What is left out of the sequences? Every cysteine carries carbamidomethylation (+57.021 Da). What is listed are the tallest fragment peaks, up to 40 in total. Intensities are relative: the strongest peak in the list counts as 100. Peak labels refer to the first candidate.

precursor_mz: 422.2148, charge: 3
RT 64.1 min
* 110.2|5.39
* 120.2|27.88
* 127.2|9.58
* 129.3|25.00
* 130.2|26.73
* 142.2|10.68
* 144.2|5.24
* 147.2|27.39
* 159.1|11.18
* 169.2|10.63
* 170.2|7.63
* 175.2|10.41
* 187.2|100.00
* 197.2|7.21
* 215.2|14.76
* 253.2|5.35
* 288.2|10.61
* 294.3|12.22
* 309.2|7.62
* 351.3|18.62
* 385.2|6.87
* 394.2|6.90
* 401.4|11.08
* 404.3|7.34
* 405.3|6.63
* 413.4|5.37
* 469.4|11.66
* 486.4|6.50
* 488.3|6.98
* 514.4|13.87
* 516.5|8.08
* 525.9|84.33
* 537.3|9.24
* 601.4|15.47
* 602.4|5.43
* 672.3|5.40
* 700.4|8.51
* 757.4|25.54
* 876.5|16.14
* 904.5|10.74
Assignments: y1 (147.2); y2 (294.3); y3 (351.3); y4 (537.3); y7^2 (469.4); y8^2 (525.9); b2 (215.2); b8^2 (486.4); y1-18 (129.3); y1-17 (130.2); b2-18 (197.2); a2 (187.2); F immonium (120.2); W immonium (159.1)
Rank 1: DVLRDEWGFK [99%]
Modified residues: none
Chemical formula: C58H85N15O17
Backbone bonds with an ion: 6 of 9

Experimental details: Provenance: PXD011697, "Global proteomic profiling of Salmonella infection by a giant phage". Sample details: organism: Salmonella enterica serovar Typhimurium; material: cells; medium: M9CA medium with glucose. enzyme=trypsin. Instrument of acquisition: Orbitrap Fusion Lumos. Fragments were measured at unit resolution, so match them within 0.5 m/z.